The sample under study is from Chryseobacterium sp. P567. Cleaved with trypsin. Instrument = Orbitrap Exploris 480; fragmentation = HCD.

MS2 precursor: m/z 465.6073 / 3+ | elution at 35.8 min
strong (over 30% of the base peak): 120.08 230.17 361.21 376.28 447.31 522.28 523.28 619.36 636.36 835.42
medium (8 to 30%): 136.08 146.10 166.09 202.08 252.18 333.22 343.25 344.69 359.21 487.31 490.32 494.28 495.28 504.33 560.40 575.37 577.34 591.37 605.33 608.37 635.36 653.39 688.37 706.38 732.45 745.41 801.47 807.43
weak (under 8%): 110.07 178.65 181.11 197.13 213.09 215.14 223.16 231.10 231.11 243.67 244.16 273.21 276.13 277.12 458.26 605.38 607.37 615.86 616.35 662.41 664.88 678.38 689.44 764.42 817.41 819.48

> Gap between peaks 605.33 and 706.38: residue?
The spacing of 101.05 matches threonine (T), whose residue mass is 101.05.

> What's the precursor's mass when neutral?
Subtract 1.00728 from the m/z and multiply the result by 3: 1393.800 Da.

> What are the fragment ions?
376.28: y1
447.31: y2
560.40: y3
689.44: y4
361.21: b1
458.26: b2
605.33: b3
706.38: b4
835.42: b5
688.37: b4-H2O
817.41: b5-H2O
333.22: a1
577.34: a3
678.38: a4
807.43: a5
120.08: Imm-F
230.17: tag ion

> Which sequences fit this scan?
[TMT6plex]-MPFTEIAK[TMT6plex] (very strong)

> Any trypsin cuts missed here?
The peptide contains none.